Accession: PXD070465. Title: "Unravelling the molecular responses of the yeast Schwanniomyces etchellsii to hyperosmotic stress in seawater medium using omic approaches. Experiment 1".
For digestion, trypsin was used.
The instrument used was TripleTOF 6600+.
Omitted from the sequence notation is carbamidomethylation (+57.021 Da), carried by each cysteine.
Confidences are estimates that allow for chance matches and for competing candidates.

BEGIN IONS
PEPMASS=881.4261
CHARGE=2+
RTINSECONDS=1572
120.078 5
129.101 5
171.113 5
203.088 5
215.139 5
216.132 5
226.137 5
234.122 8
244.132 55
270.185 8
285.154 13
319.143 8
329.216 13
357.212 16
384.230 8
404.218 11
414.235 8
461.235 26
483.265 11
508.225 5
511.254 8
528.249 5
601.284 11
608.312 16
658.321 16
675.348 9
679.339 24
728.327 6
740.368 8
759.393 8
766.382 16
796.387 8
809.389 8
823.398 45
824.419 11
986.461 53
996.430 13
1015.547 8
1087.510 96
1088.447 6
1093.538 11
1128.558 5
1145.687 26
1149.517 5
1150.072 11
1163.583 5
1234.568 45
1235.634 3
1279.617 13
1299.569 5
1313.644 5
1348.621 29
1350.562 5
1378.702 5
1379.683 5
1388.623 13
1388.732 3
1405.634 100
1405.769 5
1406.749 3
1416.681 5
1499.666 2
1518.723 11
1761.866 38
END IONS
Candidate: SGVIGNFTYGSAFGAADK 0.99
Modified residues: none
Formula: C79H116N20O26
Theoretical neutral mass: 1760.8370 Da
Explained intensity: 67%
Cleavages seen: 13 of 17
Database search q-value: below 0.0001
Neutral mass: 1760.838 Da
Order taken from the database: S1-G2, A15-K18
Assigned peaks: immonium F = 120.078, y1-H2O = 129.101, int IG = 171.113, a3 = 216.132, b3 = 244.132, int IGN = 285.154, int GNF = 319.143, b4 = 357.212, y4 = 404.218, b5 = 414.235, y5 = 461.235, b6-NH3 = 511.254, y6 = 608.312, b7-NH3 = 658.321, b7 = 675.348, y7 = 679.339, y8 = 766.382, y16++ = 809.389, y9 = 823.398, y10 = 986.461, y11 = 1087.510, y12 = 1234.568, y13 = 1348.621, y14-NH3 = 1388.623, y14 = 1405.634, y15 = 1518.723